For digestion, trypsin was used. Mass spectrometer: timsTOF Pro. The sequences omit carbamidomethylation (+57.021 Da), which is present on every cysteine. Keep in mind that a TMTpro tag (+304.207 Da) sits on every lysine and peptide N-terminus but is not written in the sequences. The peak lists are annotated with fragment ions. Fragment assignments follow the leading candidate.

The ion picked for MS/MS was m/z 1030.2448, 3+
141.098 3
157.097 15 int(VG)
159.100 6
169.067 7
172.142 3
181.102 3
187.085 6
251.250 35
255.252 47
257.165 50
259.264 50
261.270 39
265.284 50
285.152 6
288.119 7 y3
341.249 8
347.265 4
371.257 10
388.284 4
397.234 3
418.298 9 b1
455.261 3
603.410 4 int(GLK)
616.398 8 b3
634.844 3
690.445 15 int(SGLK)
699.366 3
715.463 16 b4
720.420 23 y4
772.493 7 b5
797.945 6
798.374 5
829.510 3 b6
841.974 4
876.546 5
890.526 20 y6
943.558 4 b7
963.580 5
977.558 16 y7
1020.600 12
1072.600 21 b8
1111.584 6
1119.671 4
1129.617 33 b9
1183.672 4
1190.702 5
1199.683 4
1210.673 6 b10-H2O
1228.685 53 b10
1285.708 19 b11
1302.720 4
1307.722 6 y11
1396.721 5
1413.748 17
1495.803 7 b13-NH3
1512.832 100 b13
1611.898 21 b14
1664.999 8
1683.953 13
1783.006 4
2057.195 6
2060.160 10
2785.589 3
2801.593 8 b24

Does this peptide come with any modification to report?
No.

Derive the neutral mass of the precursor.
3087.713 Da [(m/z − 1.00728) × 3].

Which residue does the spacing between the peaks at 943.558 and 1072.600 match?
Measured gap 129.042 versus residue mass 129.043: a match to glutamate (E).

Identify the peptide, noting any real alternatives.
LPTVGGNEGVGQVVAVGSSVSGLKPGD (confidence 99%)

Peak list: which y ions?
y3, y4, y6, y7 and y11.

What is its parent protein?
Enoyl-[acyl-carrier-protein] reductase, mitochondrial (Mecr, G3H1X7), residues 100 to 126.

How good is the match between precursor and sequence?
Theoretical m/z = 1030.2427, thus error = +2.1 ppm.